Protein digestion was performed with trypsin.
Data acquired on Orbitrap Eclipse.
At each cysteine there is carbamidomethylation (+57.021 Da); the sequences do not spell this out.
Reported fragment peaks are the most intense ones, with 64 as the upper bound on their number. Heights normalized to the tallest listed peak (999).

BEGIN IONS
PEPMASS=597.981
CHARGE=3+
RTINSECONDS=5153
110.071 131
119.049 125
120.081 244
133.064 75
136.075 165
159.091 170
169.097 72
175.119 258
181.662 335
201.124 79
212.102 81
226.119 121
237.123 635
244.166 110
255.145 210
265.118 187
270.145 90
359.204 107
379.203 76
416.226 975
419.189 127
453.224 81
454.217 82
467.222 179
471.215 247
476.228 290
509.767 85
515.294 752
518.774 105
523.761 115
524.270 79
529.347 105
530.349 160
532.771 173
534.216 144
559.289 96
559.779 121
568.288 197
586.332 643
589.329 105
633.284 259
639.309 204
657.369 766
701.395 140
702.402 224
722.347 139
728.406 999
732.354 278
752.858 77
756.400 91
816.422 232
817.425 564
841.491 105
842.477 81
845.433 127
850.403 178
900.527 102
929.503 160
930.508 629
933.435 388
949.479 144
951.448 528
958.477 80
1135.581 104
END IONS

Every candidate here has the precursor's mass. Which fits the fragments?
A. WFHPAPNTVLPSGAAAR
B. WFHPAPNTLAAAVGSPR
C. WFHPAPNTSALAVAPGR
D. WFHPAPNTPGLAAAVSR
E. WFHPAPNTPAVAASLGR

B, i.e. WFHPAPNTLAAAVGSPR. Tally of matched b and y ions: 7 for A, 16 for B, 7 for C, 7 for D and 7 for E.

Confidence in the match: 0.99
Peak annotations: y1 = 175.119, y3 = 359.204, y4 = 416.226, y5 = 515.294, y6 = 586.332, y7 = 657.369, y8 = 728.406, y9 = 841.491, b3 = 471.215, b5 = 639.309, b7 = 850.403, b8 = 951.448, b8 2+ = 476.228, b9 2+ = 532.771, b10 = 1135.581, b10 2+ = 568.288, y2-NH3 = 255.145, b8-H2O = 933.435, b8-H2O 2+ = 467.222, b9-H2O 2+ = 523.761, b10-H2O 2+ = 559.289, b10-NH3 2+ = 559.779, internal PA = 169.097, internal PN = 212.102, internal FHPA = 453.224, imm H = 110.071, imm F = 120.081, imm W = 159.091